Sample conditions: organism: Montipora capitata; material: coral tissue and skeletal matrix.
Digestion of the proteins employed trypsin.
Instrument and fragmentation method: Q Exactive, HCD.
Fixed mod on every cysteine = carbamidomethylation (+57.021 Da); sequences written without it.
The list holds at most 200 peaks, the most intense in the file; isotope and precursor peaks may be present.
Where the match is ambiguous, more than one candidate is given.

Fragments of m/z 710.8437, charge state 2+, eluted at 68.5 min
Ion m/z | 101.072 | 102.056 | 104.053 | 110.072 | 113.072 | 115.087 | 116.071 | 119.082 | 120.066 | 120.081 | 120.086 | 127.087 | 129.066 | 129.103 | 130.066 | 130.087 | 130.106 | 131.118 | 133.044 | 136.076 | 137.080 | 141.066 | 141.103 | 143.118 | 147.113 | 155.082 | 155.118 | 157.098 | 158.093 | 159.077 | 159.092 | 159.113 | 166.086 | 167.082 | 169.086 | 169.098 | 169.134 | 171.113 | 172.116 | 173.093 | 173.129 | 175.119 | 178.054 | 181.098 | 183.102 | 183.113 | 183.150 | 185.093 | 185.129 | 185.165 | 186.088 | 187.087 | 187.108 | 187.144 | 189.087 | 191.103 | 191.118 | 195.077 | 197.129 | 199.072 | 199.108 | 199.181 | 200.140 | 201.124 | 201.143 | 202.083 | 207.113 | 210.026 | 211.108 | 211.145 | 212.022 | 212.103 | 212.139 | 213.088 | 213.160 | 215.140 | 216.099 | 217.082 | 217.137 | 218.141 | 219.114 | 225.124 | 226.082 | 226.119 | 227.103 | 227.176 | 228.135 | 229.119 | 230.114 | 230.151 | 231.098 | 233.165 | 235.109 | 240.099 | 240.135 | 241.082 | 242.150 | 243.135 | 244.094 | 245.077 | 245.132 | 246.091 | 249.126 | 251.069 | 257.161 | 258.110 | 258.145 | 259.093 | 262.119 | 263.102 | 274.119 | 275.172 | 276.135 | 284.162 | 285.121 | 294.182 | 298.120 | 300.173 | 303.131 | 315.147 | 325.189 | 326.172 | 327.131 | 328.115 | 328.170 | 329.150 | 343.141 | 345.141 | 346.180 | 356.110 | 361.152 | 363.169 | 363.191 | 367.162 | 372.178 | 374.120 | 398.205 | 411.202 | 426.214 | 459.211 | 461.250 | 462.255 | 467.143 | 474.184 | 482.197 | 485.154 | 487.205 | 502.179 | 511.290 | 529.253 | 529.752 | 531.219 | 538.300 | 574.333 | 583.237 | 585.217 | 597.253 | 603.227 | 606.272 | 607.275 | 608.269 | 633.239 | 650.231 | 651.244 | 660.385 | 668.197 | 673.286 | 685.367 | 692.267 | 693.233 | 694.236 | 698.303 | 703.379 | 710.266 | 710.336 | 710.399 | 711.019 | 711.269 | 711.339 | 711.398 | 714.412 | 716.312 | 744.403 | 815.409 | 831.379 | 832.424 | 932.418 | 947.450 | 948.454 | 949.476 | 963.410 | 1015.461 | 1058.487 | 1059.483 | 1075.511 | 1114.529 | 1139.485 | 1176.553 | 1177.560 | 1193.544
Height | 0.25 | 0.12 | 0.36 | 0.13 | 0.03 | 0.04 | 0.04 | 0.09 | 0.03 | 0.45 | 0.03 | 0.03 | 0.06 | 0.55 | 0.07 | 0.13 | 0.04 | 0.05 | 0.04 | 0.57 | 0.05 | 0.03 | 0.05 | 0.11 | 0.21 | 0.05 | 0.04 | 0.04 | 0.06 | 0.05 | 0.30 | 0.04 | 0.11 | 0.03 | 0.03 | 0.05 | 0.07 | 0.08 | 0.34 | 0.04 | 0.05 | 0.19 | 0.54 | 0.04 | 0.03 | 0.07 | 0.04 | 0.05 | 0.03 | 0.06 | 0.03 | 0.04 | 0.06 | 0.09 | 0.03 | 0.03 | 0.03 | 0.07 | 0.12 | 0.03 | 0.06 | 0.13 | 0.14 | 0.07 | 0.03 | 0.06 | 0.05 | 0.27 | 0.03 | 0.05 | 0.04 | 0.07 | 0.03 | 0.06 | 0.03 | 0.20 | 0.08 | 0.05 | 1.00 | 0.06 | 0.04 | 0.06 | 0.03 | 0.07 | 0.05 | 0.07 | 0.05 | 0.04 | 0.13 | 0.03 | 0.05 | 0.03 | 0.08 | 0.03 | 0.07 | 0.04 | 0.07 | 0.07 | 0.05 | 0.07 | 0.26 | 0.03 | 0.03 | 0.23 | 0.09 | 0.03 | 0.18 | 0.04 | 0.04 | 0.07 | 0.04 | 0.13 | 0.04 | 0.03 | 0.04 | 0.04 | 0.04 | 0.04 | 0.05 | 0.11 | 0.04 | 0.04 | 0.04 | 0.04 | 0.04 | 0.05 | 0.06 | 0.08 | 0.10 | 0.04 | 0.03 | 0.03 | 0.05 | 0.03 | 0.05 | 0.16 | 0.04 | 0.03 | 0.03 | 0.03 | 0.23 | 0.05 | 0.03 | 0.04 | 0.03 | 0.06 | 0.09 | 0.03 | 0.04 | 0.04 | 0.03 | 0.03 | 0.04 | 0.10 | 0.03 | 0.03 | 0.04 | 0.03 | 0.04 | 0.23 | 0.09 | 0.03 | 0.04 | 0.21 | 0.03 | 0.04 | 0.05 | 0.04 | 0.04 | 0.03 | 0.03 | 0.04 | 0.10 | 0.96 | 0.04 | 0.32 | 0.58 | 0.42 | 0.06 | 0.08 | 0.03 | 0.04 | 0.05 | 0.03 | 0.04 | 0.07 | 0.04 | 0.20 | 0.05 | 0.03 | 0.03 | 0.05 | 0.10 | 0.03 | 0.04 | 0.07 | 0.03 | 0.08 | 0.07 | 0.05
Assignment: MLTQDEELWQK
Assignment confidence: 99%
PTMs: none | Molecular formula: C62H97N15O21S | Monoisotopic mass: 1419.6704 Da | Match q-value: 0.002 | Precursor neutral mass: 1419.673 Da | Peptide ends: one end was not made by the enzyme | Residues the ladder does not order: M1-L2
Peaks accounted for:
  147.113 y1
  275.172 y2
  461.250 y3
  574.333 y4
  703.379 y5
  832.424 y6
  947.450 y7
  1075.511 y8
  1176.553 y9
  245.132 b2
  346.180 b3
  129.103 y1-H2O
  130.087 y1-NH3
  257.161 y2-H2O
  258.145 y2-NH3
  685.367 y5-H2O
  1058.487 y8-NH3
  529.253 y8-H2O²⁺
  328.170 b3-H2O
  217.137 a2
  327.131 int. TQD-H2O
  345.141 int. TQD
  356.110 int. DEE-H2O
  372.178 int. EEL
  374.120 int. DEE
  474.184 int. TQDE
  487.205 int. DEEL
  502.179 int. QDEE
  101.072 imm Q
  102.056 imm E
  104.053 imm M
  159.092 imm W
  130.106 y1-H2O+i
  218.141 a2+i
  462.255 y3+i
  529.752 y8-H2O²⁺+i
  948.454 y7+i
  1059.483 y8-NH3+i
  1177.560 y9+i